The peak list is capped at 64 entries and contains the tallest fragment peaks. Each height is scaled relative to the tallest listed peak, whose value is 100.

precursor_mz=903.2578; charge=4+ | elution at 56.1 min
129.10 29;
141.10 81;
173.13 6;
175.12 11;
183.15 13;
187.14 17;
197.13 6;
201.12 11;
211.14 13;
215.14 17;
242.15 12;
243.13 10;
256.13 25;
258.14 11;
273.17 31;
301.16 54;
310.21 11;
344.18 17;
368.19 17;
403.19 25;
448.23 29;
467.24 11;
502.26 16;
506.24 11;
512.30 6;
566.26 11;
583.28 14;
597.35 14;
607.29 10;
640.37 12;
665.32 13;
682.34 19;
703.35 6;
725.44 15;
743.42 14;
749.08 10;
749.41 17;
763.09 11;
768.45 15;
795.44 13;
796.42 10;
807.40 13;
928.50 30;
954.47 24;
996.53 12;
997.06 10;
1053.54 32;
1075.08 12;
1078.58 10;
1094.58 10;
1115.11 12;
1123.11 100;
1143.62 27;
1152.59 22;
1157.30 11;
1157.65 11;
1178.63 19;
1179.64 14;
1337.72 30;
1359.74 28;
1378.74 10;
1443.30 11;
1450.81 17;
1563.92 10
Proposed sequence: [Acetyl]-VTLELKPLSTLQPGVNSGAVILGKVVFSLTTEEK (prob. 0.90)
PTMs: acetylation on the N-terminus; Formula: C164H277N39O51; Monoisotopic mass: 3609.0281 Da; Mass error: -7.2 ppm; Matched intensity: 38%; Backbone bonds with an ion: 12 of 33; Stretches of unproven order: V1-T2, L3-S9, T10-Q12, P13-V15, N16-I21, G23-K24, S28-L29, T31-K34
Fragment matches: y1-H2O+ = 129.10, a2+ = 215.14, b2+ = 243.13, y2-H2O+ = 258.14, int TLE = 344.18, int PGVN = 368.19, b4-H2O+ = 467.24, y4+ = 506.24, b9++ = 512.30, y5+ = 607.29, y6-NH3+ = 703.35, y22+++ = 749.08, y22+++ isotope = 749.41, y7+ = 807.40, y8+ = 954.47, y19++ = 996.53, y9+ = 1053.54, y22++ = 1123.11, y10+ = 1152.59, y23-NH3++ = 1178.63, y12+ = 1337.72, y13+ = 1450.81

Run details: The sample was obtained from Homo sapiens. The peptides come from proteins digested with trypsin. Fragmentation method: HCD.